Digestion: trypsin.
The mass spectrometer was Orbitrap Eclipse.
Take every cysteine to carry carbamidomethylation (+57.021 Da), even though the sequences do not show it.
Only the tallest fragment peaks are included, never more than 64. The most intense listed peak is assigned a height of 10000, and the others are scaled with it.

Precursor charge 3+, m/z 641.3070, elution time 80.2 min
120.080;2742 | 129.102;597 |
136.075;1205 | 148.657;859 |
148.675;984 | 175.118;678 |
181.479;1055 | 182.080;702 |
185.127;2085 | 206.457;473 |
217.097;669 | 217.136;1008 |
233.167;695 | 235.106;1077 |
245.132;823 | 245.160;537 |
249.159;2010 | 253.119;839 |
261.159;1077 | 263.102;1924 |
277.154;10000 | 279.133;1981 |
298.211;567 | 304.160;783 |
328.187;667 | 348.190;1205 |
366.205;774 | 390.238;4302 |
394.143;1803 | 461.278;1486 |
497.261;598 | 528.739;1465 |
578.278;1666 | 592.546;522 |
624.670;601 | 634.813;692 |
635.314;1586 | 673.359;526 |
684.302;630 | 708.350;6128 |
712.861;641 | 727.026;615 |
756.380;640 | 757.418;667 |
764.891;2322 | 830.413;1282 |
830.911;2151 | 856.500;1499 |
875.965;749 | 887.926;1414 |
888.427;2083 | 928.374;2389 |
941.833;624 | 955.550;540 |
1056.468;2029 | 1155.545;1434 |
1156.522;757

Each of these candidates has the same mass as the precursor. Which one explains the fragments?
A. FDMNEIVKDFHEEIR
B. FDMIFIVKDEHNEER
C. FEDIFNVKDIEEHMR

The answer is B. b and y ions with a match: 6 for A, 15 for B and 3 for C.

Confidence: firm, 99%
Fragment ions:
- 120.080: immonium F
- 175.118: y1
- 235.106: a2
- 263.102: b2
- 304.160: y2
- 394.143: b3
- 528.739: y8^2+
- 578.278: y9^2+
- 634.813: y10^2+
- 684.302: y5
- 708.350: y11^2+
- 756.380: y12-NH3^2+
- 764.891: y12^2+
- 830.413: y13^2+
- 830.911: y13^2+ 13C
- 887.926: y14^2+
- 888.427: y14^2+ 13C
- 928.374: y7
- 1056.468: y8
- 1155.545: y9